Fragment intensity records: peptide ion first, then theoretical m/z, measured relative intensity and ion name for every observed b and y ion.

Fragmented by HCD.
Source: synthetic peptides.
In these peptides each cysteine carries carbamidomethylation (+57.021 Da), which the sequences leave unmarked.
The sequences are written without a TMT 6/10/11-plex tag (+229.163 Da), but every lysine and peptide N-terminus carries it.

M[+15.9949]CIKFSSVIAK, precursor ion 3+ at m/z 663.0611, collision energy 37
• 330.24 [0.18] [y4²⁺]
• 376.28 [0.81] [y1]
• 377.21 [0.08] [b1]
• 447.31 [1.00] [y2]
• 504.29 [0.13] [b4²⁺]
• 537.24 [0.07] [b2]
• 560.40 [0.89] [y3]
• 577.83 [0.06] [b5²⁺]
• 621.34 [0.09] [b6²⁺]
• 650.32 [0.05] [b3]
• 659.47 [0.35] [y4]
• 664.86 [0.26] [b7²⁺]
• 669.43 [0.35] [y8²⁺]
• 714.39 [0.22] [b8²⁺]
• 725.97 [0.55] [y9²⁺]
• 746.50 [0.39] [y5]
• 770.94 [0.12] [b9²⁺]
• 805.99 [0.57] [y10²⁺]
• 833.53 [0.53] [y6]
• 980.60 [0.36] [y7]
• 1611.90 [0.22] [b10]

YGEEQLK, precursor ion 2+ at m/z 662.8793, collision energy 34
• 376.28 [1.00] [y1]
• 393.23 [0.62] [b1]
• 450.26 [0.19] [b2]
• 489.36 [0.43] [y2]
• 579.30 [0.62] [b3]
• 617.42 [0.49] [y3]
• 708.34 [0.52] [b4]
• 746.46 [0.46] [y4]
• 836.40 [0.69] [b5]
• 875.50 [0.19] [y5]
• 932.53 [0.88] [y6]
• 949.48 [0.53] [b6]

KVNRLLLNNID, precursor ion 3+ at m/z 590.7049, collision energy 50
• 134.04 [0.43] [y1]
• 247.13 [0.17] [y2]
• 294.22 [0.50] [b1²⁺]
• 343.75 [0.50] [b2²⁺]
• 400.77 [0.67] [b3²⁺]
• 478.82 [1.00] [b4²⁺]
• 535.37 [0.47] [b5²⁺]
• 587.43 [0.37] [b1]
• 591.91 [0.63] [b6²⁺]
• 648.45 [0.23] [b7²⁺]
• 686.50 [0.13] [b2]
• 705.47 [0.43] [b8²⁺]
• 762.49 [0.13] [b9²⁺]
• 800.54 [0.23] [b3]

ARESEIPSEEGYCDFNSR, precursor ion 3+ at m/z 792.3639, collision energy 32
• 175.12 [0.07] [y1]
• 262.15 [0.05] [y2]
• 337.20 [0.06] [b4²⁺]
• 376.19 [0.08] [y3]
• 399.66 [0.07] [y6²⁺]
• 401.72 [1.00] [b5²⁺]
• 458.26 [0.50] [b6²⁺]
• 506.78 [0.31] [b7²⁺]
• 523.26 [0.56] [y4]
• 550.30 [0.24] [b8²⁺]
• 614.82 [0.69] [b9²⁺]
• 638.29 [0.21] [y5]
• 679.34 [0.66] [b10²⁺]
• 707.85 [0.41] [b11²⁺]
• 730.79 [0.55] [y12²⁺]
• 789.39 [0.28] [b12²⁺]
• 798.32 [0.44] [y6]
• 802.43 [0.44] [b5]
• 915.51 [0.46] [b6]
• 926.91 [0.48] [b14²⁺]
• 961.38 [0.15] [y7]
• 1018.40 [0.45] [y8]
• 1057.47 [0.06] [b16²⁺]
• 1100.99 [0.05] [b17²⁺]
• 1147.45 [0.21] [y9]
• 1363.52 [0.13] [y11]
• 1460.57 [0.19] [y12]